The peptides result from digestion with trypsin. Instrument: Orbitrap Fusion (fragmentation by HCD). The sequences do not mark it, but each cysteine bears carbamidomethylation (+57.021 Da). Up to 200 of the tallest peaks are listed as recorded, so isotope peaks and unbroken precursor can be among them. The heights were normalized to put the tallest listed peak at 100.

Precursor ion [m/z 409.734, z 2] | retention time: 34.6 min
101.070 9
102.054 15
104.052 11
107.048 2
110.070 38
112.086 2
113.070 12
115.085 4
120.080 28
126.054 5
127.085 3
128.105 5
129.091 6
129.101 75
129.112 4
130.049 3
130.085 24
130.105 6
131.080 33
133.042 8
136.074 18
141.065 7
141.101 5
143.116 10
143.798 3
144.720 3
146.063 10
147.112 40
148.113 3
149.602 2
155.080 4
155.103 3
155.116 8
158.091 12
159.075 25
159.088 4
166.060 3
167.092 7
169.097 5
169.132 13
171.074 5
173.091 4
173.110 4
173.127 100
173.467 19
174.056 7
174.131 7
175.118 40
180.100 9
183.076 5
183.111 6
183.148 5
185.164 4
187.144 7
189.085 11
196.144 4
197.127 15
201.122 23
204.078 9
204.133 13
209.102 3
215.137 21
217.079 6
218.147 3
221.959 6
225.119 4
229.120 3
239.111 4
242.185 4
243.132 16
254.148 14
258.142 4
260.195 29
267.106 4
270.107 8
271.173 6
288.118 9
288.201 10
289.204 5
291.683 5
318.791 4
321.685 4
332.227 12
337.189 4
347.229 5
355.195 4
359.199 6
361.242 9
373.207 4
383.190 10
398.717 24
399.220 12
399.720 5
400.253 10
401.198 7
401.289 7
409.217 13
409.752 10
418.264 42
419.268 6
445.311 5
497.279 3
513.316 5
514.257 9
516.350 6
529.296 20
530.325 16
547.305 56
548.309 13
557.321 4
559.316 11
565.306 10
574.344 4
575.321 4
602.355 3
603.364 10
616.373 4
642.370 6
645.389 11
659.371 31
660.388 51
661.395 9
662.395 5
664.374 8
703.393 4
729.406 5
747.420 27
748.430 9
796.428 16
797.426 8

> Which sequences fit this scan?
ASLEGTLK (confident, 99%)

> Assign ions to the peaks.
147.11: y1
260.20: y2
361.24: y3
418.26: y4
547.31: y5
660.39: y6
747.42: y7
159.08: b2
401.20: b4
129.10: y1-18
130.09: y1-17
242.19: y2-18
400.25: y4-18
201.12: y4-17^2
529.30: y5-18
729.41: y7-18
141.07: b2-18
254.15: b3-18
383.19: b4-18
131.08: a2
373.21: a4
270.11: internal-EGT-18
288.12: internal-EGT
102.05: imm. E
148.11: y1 isotope
419.27: y4 isotope
548.31: y5 isotope
661.40: y6 isotope
662.40: y6 2nd isotope
748.43: y7 isotope

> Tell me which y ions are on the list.
y1, y2, y3, y4, y5, y6 and y7.

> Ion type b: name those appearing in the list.
b2 and b4.

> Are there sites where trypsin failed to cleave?
No missed cleavages.